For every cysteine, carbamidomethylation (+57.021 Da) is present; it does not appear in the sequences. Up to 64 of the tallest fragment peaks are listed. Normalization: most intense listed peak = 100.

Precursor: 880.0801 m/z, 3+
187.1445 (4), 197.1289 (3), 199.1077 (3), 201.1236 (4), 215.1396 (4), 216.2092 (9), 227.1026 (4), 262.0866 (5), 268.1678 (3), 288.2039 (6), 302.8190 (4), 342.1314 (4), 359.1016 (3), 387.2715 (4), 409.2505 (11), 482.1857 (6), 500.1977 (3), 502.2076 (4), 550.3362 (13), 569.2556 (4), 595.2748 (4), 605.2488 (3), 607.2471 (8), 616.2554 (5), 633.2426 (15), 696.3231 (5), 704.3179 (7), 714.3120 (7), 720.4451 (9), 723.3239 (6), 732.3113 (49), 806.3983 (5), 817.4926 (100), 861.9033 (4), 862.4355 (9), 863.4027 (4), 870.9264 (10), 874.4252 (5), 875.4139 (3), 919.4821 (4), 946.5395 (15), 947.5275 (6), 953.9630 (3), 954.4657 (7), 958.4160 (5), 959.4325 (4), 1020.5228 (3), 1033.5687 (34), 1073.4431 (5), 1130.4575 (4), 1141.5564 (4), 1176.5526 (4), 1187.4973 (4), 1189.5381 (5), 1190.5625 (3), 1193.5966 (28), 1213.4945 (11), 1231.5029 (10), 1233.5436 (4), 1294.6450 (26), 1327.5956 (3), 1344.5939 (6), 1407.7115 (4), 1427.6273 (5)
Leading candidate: YNSHMVPEDGTLTCSEPGIYVLR - 0.99
Modified residues: only the fixed ones
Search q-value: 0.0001
Source protein: SEC14-like protein 2 (Sec14l2, Q99J08)
Organism: Mus musculus
Precursor neutral mass: 2637.218 Da
Order not shown by the fragments: Y1-H4, P7-E8, G18-I19, L22-R23
Annotated peaks: TL-CO internal (187.1445), VP internal (197.1289), PE-CO internal (199.1077), TL internal (215.1396), PE internal (227.1026), TC internal (262.0866), PGI internal (268.1678), y2 (288.2039), PED internal (342.1314), y3 (387.2715), y7^2 (409.2505), PEDGT internal (500.1977), b4 (502.2076), y4 (550.3362), a5 (605.2488), b11-H2O^2 (607.2471), b11^2 (616.2554), b5 (633.2426), a6 (704.3179), b6-H2O (714.3120), y6 (720.4451), b13^2 (723.3239), b6 (732.3113), y7 (817.4926), y8 (946.5395), y17^2 (953.9630), y17^2 13C (954.4657), b8 (958.4160), y9 (1033.5687), b9 (1073.4431), b10 (1130.4575), y10 (1193.5966), b11-H2O (1213.4945), b11 (1231.5029), y11 (1294.6450), b12 (1344.5939), b13-H2O (1427.6273)

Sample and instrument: organism=Mus musculus. Experimental condition: strain: C57BL/6; material: jejunum enterocytes. Proteins were subjected to digestion with trypsin. The peptide ions were fragmented by HCD.